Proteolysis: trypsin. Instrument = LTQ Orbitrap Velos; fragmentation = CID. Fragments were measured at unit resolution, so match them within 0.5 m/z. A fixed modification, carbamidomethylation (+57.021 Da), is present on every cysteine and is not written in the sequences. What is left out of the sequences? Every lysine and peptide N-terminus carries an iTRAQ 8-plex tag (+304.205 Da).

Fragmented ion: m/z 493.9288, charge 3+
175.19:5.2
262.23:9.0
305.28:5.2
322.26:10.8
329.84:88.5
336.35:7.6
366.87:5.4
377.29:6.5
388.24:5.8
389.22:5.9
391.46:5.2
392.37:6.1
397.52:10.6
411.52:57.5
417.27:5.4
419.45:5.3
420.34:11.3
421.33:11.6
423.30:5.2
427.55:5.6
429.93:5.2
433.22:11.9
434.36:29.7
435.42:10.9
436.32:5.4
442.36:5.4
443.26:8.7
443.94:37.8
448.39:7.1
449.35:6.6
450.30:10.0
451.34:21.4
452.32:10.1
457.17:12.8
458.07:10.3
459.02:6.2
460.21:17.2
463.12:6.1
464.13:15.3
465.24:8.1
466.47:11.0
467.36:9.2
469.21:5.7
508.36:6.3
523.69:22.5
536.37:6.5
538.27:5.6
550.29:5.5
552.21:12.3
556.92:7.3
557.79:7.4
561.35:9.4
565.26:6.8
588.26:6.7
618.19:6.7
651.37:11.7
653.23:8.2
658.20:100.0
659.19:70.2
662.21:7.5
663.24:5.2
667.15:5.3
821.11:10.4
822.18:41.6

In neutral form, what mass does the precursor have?
A neutral mass of 1478.765 Da follows from (m/z − 1.00728) × 3.

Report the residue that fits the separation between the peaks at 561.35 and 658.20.
The peaks are 96.85 apart, matching proline (P) with residue mass 97.05.

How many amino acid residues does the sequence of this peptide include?
11 residues in total.

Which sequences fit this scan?
  EPGAYPALDSR: almost certain

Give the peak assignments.
262.23: y2
329.84: y6^2
411.52: b5^2 or y7^2
451.34: b6-H2O^2
460.21: b6^2
523.69: y10^2
552.21: b8^2
561.35: y5
588.26: b3
653.23: b10^2
658.20: y6
821.11: y7
822.18: b5

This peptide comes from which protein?
Secretogranin-1 (Chgb, O35314, Rattus norvegicus), residues 420 to 430.